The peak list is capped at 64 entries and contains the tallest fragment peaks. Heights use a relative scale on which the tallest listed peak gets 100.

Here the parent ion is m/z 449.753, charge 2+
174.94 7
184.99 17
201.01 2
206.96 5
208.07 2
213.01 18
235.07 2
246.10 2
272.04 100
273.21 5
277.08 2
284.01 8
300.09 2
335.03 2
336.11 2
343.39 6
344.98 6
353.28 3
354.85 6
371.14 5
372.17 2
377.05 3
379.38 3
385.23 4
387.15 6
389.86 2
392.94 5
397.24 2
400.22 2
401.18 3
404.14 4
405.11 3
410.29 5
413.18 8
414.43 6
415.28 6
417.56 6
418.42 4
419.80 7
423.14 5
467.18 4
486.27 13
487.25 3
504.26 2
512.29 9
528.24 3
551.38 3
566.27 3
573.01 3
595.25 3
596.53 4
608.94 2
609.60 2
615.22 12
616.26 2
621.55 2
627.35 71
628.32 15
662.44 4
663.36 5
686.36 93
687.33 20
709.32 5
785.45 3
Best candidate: IVAEVDPR
Match probability: 0.99
Mods: none
Molecular formula: C39H67N11O13
Calculated monoisotopic mass: 897.4920 Da
Share of listed intensity explained: 70%
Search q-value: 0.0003
Peak annotations:
174.94 7 y1+
184.99 17 a2+
201.01 2 unknown
206.96 5 unknown
208.07 2 unknown
213.01 18 b2+
235.07 2 unknown
246.10 2 unknown
272.04 100 y2+
273.21 5 unknown
277.08 2 unknown
284.01 8 b3+
300.09 2 unknown
335.03 2 unknown
336.11 2 unknown
343.39 6 unknown
344.98 6 unknown
353.28 3 unknown
354.85 6 unknown
371.14 5 unknown
372.17 2 unknown
377.05 3 unknown
379.38 3 unknown
385.23 4 unknown
387.15 6 y3+
389.86 2 unknown
392.94 5 unknown
397.24 2 unknown
400.22 2 unknown
401.18 3 unknown
404.14 4 unknown
405.11 3 unknown
410.29 5 unknown
413.18 8 b4+
414.43 6 unknown
415.28 6 unknown
417.56 6 unknown
418.42 4 unknown
419.80 7 unknown
423.14 5 unknown
467.18 4 unknown
486.27 13 y4+
487.25 3 y4+ isotope
504.26 2 unknown
512.29 9 b5+
528.24 3 unknown
551.38 3 unknown
566.27 3 unknown
573.01 3 unknown
595.25 3 unknown
596.53 4 unknown
608.94 2 unknown
609.60 2 unknown
615.22 12 y5+
616.26 2 y5+ isotope
621.55 2 unknown
627.35 71 b6+
628.32 15 b6+ isotope
662.44 4 unknown
663.36 5 unknown
686.36 93 y6+
687.33 20 y6+ isotope
709.32 5 unknown
785.45 3 y7+

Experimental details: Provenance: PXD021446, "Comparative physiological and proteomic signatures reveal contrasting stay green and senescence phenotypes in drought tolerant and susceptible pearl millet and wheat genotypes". Species listed for the study: Triticum aestivum and [Pennisetum] glaucum subsp. monodii. Sample conditions: extract: total protein, SDS-PAGE pre-fractionated, in-gel tryptic digest. The sample was digested using trypsin. MS/MS on LTQ Orbitrap Elite, fragmentation by CID. MS2 resolution: low (0.5 m/z tolerance).